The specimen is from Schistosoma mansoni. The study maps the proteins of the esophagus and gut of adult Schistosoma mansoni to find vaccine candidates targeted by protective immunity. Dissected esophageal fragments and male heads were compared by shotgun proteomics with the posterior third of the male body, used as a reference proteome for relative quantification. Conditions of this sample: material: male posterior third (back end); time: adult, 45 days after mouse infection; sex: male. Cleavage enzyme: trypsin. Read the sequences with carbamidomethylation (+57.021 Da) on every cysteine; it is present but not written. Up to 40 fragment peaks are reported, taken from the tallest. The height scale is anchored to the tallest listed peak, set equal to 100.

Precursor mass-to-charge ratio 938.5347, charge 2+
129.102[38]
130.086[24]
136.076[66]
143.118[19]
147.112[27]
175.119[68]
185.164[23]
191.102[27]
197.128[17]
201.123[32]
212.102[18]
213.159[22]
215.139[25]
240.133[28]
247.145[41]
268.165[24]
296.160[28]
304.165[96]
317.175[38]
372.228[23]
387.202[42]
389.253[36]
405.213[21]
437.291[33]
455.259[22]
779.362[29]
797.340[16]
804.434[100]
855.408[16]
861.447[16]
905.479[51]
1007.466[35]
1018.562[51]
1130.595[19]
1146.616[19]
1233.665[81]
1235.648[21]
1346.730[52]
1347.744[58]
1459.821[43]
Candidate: VFGIILSQITPFGSLQR (confidence 99%)
PTMs: none
Calculated monoisotopic mass: 1875.0618 Da
Backbone bonds with an ion: 10 of 16
Protein match: Putative lung seven transmembrane receptor (A0A3Q0KSQ0)
Taxon: Schistosoma mansoni
Measured neutral mass: 1875.055 Da
Labelled peaks:
y7: 804.434
b3: 304.165
y11: 1233.665
y1: 175.119
y12 M+1: 1347.744
y12: 1346.730
y8: 905.479
y9: 1018.562
y13: 1459.821
b2: 247.145
internal LS: 201.123
internal IT: 215.139
internal FGSL: 405.213
y10: 1146.616
internal IT-H2O: 197.128